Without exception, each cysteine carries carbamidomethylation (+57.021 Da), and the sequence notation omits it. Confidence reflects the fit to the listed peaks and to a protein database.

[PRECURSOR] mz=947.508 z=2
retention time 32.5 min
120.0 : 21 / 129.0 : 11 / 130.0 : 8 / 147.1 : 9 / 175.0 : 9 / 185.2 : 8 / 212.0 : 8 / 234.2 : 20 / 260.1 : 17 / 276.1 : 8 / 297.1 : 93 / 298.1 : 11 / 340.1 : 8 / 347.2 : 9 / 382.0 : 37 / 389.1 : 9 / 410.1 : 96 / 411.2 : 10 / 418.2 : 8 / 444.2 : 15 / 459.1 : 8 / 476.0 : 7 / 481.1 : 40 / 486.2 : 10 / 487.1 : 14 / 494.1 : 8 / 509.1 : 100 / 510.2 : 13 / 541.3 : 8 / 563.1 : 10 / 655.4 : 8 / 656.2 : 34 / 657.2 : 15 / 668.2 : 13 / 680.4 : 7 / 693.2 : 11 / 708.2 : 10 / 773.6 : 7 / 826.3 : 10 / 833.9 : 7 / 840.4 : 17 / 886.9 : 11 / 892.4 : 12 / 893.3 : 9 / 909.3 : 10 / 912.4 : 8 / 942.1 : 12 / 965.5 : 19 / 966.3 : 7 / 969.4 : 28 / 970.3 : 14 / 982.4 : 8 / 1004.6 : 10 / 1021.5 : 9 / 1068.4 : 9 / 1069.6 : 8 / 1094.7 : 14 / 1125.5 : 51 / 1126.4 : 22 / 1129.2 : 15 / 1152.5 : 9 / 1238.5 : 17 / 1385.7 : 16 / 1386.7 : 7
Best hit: [Gln->pyro-Glu]-QGQLVFLGVEGDHLAISK
Probability: 0.99
Next best: -
Modified residues: cyclisation to pyroglutamate on the N-terminus
Elemental formula: C86H136N22O26
Matched intensity: 66%
Measured neutral mass: 1893.001 Da
Stretches of unproven order: G2-Q3, G11-D12, H13-L14, I16-S17
Ion assignments:
120.0 : 21 Imm-F / 129.0 : 11 y1-H2O / 130.0 : 8 n/a / 147.1 : 9 y1 / 175.0 : 9 n/a / 185.2 : 8 n/a / 212.0 : 8 n/a / 234.2 : 20 n/a / 260.1 : 17 n/a / 276.1 : 8 n/a / 297.1 : 93 b3 / 298.1 : 11 n/a / 340.1 : 8 n/a / 347.2 : 9 y3 / 382.0 : 37 a4 / 389.1 : 9 n/a / 410.1 : 96 b4 / 411.2 : 10 b4 M+1 / 418.2 : 8 y4 / 444.2 : 15 n/a / 459.1 : 8 n/a / 476.0 : 7 n/a / 481.1 : 40 a5 / 486.2 : 10 n/a / 487.1 : 14 n/a / 494.1 : 8 n/a / 509.1 : 100 b5 / 510.2 : 13 b5 M+1 / 541.3 : 8 n/a / 563.1 : 10 n/a / 655.4 : 8 n/a / 656.2 : 34 b6 / 657.2 : 15 b6 M+1 / 668.2 : 13 y6 / 680.4 : 7 n/a / 693.2 : 11 y13^2 / 708.2 : 10 n/a / 773.6 : 7 n/a / 826.3 : 10 b8 / 833.9 : 7 n/a / 840.4 : 17 y8 / 886.9 : 11 n/a / 892.4 : 12 y17^2 / 893.3 : 9 n/a / 909.3 : 10 n/a / 912.4 : 8 n/a / 942.1 : 12 n/a / 965.5 : 19 n/a / 966.3 : 7 n/a / 969.4 : 28 y9 / 970.3 : 14 y9 M+1 / 982.4 : 8 n/a / 1004.6 : 10 n/a / 1021.5 : 9 n/a / 1068.4 : 9 y10 / 1069.6 : 8 n/a / 1094.7 : 14 n/a / 1125.5 : 51 y11 / 1126.4 : 22 y11 M+1 / 1129.2 : 15 n/a / 1152.5 : 9 n/a / 1238.5 : 17 y12 / 1385.7 : 16 y13 / 1386.7 : 7 y13 M+1

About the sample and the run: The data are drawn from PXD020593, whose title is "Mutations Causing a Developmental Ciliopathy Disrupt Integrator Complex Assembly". Species in the dataset: Drosophila melanogaster and Homo sapiens. Proteins were subjected to digestion with trypsin. MS instrument: Orbitrap Fusion. Low-resolution MS/MS; allow 0.5 m/z on fragment masses.